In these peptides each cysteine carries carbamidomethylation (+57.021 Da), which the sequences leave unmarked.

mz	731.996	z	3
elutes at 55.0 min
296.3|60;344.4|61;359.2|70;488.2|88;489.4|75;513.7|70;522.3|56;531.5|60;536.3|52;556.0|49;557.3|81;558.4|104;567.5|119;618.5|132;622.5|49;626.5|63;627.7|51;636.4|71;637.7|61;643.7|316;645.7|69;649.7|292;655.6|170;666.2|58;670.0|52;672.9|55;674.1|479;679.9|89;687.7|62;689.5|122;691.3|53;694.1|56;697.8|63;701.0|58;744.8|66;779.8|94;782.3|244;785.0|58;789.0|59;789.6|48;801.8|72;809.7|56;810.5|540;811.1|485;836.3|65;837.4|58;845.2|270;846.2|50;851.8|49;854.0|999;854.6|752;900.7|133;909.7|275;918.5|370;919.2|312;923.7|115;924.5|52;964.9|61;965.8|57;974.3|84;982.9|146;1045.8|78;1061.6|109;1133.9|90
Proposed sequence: DDQESGTDGRPLSFAEWQR
How sure: 99%
Calculated monoisotopic mass: 2192.9723 Da | Intensity explained: 39% | Bonds covered: 12 of 18 | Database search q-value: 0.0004
Ions assigned:
359.2  b(3)
488.2  b(4)
531.5  b(10)++
557.3  b(5)-H2O
558.4  b(5)-NH3 or y(9)-H2O++
567.5  y(9)++
618.5  y(4)
645.7  y(10)++
655.6  y(17)+++
674.1  y(11)++
679.9  b(13)++
689.5  y(5)
782.3  y(13)++
789.0  b(15)++
810.5  y(14)++
909.7  y(16)-H2O++
918.5  y(16)++
923.7  y(7)
924.5  y(7) isotope
982.9  y(17)++
1061.6  b(10)
1133.9  y(9)

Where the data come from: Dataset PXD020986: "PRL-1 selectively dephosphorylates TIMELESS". This sample is of Drosophila melanogaster origin. Experimental condition: strain: S2; material: cells, immunoprecipitated gel band. Cleaved with trypsin. Acquisition details: instrument LTQ Orbitrap Elite, fragmentation CID. Fragment masses are of low resolution, good to about 0.5 m/z.